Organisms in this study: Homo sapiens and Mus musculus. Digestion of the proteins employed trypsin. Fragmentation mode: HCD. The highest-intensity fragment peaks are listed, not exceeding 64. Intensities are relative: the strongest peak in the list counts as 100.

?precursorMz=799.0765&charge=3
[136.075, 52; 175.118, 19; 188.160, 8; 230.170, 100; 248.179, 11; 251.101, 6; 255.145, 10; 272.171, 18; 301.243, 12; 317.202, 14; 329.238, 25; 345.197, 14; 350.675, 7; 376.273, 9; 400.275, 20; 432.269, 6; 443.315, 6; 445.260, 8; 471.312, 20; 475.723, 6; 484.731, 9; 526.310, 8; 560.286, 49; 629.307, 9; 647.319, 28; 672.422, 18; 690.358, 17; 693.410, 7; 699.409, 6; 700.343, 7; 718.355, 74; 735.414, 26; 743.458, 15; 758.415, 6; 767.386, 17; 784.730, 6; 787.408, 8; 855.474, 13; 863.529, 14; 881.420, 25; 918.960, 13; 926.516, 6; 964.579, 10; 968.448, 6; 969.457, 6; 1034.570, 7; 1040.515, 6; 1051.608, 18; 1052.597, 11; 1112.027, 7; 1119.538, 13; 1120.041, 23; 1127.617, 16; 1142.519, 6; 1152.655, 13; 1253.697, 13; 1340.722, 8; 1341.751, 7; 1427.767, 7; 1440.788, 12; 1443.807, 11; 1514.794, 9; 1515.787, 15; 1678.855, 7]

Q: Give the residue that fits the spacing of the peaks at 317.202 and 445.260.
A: The difference is 128.058, which corresponds to glutamine (Q), residue mass 128.059.

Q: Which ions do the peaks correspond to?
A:
mz,ion
175.118,y1+ +R
272.171,y2+ +P
863.529,y5+ +SFK[+229.1629]
432.269,y5++
964.579,y6+ +T
1051.608,y7+ +S
526.310,y7++
1152.655,y8+ +T
1253.697,y9+ +T
1427.767,y11+ +SS
1514.794,y12+ +S
317.202,b1+ +[+229.1629]-S
445.260,b2+ +Q
560.286,b3+ +D
647.319,b4+ +S
718.355,b5+ +A
881.420,b6+ +Y
968.448,b7+ +S
1142.519,b9+ +SS
255.145,y2-NH3+
629.307,b4-H2O+
700.343,b5-H2O+
690.358,a5+
251.101,internal-YS
693.410,internal-TSFK[+229.1629]
136.075,immonium Y
230.170,intact tag
969.457,b7+ M+1
1515.787,y12+ M+1

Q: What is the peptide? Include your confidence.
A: [+229.1629]-SQDSAYSSSTTSTSFK[+229.1629]PR (prob. 99%)

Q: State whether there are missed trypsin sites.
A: No.

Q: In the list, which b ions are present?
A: b1, b2, b3, b4, b5, b6, b7 and b9.